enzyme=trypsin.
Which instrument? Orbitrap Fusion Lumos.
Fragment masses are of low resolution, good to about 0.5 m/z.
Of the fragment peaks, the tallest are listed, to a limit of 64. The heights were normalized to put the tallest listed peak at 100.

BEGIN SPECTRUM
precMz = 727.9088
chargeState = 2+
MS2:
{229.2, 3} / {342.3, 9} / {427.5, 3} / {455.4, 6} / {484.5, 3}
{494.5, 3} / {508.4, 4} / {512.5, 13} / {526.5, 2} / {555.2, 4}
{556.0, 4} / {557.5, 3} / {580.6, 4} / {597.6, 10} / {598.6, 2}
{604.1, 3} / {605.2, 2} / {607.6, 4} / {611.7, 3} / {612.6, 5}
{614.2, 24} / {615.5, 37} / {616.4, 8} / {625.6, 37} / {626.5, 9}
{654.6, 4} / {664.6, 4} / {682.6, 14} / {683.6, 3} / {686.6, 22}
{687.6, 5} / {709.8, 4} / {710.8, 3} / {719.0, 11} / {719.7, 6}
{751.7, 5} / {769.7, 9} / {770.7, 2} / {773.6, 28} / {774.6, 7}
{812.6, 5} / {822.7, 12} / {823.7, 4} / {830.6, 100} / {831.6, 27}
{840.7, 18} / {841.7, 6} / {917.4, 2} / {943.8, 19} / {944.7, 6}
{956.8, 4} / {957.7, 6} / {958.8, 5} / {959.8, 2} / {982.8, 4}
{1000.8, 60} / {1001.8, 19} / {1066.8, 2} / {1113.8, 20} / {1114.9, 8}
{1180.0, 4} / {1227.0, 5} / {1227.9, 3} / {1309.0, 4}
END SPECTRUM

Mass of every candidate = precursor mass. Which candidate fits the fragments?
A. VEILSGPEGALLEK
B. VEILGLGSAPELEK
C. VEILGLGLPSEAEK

Answer B: VEILGLGSAPELEK. Match counts for b and y ions: 11 for A, 21 for B and 16 for C.

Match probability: 0.99
Fragment matches:
y8: 830.6
y10: 1000.8
y5: 615.5
b6: 625.6
y7: 773.6
y8 13C: 831.6
y12 2+: 614.2
y6: 686.6
y11: 1113.8
y10 13C: 1001.8
y9: 943.8
b9: 840.7
b7: 682.6
b5: 512.5
b9-H2O: 822.7
precursor-H2O 2+: 719.0
a6 or y5-H2O: 597.6
b3: 342.3
b8: 769.7
b6 13C: 626.5
y5 13C: 616.4
y11 13C: 1114.9
y7 13C: 774.6
y9 13C: 944.7
b4: 455.4
b9 13C: 841.7
b8-H2O: 751.7
y12: 1227.0
y6 13C: 687.6
b12: 1180.0
b13: 1309.0
b9-H2O 13C: 823.7
b7-H2O: 664.6
b6-H2O: 607.6
a7: 654.6
y11 2+: 557.5
a4: 427.5
y12 13C: 1227.9
b2: 229.2
b5-H2O: 494.5
b7 13C: 683.6
a5: 484.5
b8 13C: 770.7
b11: 1066.8